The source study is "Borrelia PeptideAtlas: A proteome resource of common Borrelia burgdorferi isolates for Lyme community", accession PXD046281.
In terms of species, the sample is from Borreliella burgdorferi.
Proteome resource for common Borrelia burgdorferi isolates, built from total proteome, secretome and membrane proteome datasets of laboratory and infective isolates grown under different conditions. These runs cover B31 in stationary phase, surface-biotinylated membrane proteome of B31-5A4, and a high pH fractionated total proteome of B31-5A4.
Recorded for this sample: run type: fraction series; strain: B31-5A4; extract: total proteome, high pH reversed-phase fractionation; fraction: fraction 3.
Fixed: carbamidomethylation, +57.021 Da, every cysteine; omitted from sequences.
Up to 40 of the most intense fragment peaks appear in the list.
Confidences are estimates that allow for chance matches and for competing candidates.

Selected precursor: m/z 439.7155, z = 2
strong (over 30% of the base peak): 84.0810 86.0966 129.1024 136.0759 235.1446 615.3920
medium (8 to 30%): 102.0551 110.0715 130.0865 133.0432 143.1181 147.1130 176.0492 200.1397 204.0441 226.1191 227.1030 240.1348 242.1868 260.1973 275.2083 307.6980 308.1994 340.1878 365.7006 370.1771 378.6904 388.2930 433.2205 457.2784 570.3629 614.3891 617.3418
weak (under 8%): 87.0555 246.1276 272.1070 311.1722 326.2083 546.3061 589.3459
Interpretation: no reliable match
Precursor neutral mass: 877.416 Da